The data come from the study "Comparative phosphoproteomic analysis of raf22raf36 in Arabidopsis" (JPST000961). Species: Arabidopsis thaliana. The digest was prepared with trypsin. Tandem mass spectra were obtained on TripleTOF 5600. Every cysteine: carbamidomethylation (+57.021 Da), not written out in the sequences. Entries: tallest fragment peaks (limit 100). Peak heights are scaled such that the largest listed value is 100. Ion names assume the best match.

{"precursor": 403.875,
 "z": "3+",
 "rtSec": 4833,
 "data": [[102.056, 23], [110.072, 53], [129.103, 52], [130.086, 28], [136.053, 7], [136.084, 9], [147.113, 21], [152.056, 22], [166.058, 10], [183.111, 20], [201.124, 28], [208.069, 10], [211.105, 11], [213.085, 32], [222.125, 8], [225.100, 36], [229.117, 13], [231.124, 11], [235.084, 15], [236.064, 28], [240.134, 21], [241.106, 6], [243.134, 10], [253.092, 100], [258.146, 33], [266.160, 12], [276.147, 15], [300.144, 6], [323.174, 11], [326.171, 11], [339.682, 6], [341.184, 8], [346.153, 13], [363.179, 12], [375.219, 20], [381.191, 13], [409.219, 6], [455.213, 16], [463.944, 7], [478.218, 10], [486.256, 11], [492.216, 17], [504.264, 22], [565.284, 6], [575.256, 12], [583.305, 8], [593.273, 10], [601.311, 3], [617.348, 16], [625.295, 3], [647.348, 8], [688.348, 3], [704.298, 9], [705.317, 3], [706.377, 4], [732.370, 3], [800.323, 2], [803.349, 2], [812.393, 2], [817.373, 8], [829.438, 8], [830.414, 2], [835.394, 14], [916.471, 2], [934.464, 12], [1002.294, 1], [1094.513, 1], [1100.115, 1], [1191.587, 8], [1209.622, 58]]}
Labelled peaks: 147.113: y1 | 375.219: y3 | 504.264: y4 | 617.348: y5 | 732.370: y6 | 829.438: y7 | 253.092: b2 | 381.191: b3 | 593.273: b5 | 835.394: b7 | 934.464: b8 | 129.103: y1-H2O | 130.086: y1-NH3 | 258.146: y2-H2O | 486.256: y4-H2O | 812.393: y7-NH3 | 235.084: b2-H2O | 363.179: b3-H2O | 575.256: b5-H2O | 688.348: b6-H2O | 817.373: b7-H2O | 225.100: a2 | 201.124: internal DL-CO | 213.085: internal PD | 229.117: internal DL | 243.134: internal LE | 266.160: internal HK | 326.171: internal PDL | 341.184: internal KPD | 455.213: internal PDLE | 102.056: Imm-E | 110.072: Imm-H
Proposed peptide: DHKPDLEVEK
Conf.: 99%
Chemical formula: C52H84N14O19 | Theoretical neutral mass: 1208.6037 Da | Bond coverage: 8 of 9 | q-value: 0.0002 | Order taken from the database: D1-H2